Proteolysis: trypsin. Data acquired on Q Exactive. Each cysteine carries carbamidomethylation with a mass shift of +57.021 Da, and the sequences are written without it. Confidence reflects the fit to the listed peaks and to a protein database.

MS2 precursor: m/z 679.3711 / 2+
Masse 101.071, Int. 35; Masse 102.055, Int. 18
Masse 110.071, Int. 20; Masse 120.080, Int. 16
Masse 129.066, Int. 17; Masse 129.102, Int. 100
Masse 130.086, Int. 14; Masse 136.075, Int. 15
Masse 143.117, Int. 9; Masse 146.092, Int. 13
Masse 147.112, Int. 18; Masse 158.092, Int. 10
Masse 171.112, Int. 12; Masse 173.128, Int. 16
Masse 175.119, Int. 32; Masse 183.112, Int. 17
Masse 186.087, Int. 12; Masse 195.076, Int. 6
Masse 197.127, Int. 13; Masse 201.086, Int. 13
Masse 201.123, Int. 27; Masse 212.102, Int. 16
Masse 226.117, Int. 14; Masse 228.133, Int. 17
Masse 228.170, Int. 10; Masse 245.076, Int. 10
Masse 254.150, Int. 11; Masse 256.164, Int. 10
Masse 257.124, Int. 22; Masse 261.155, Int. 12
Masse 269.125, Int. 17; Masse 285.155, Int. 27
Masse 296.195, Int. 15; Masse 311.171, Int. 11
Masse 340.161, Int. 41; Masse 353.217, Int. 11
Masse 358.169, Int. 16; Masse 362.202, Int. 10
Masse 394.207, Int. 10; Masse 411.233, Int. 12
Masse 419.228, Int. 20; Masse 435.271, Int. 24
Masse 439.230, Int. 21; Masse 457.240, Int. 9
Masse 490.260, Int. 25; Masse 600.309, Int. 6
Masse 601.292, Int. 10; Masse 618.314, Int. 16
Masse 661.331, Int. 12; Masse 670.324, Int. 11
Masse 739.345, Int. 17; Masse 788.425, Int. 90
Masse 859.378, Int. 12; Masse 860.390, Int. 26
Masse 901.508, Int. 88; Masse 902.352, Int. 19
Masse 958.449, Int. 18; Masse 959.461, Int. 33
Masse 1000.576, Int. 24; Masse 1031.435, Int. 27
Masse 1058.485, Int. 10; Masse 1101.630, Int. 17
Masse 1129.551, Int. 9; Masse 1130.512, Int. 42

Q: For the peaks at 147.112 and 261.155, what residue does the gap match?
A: The two peaks differ by 114.043; this matches asparagine (N), residue mass 114.043.

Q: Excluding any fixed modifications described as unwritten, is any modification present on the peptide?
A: Modifications to report: none.

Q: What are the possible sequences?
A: AGQTVIGLQAGTNK
Chance of being right: 90%

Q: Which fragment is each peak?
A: 147.112 -> y1, 261.155 -> y2, 362.202 -> y3, 419.228 -> y4, 490.260 -> y5, 618.314 -> y6, 788.425 -> y8, 901.508 -> y9, 1000.576 -> y10, 1101.630 -> y11, 129.066 -> b2, 257.124 -> b3, 358.169 -> b4, 457.240 -> b5, 129.102 -> y1-H2O, 130.086 -> y1-NH3, 600.309 -> y6-H2O, 601.292 -> y6-NH3, 340.161 -> b4-H2O, 439.230 -> b5-H2O, 101.071 -> a2

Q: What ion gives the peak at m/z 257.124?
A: m/z 257.124 is labelled b3, which refers to the first 3 residues (AGQ), charge 1+.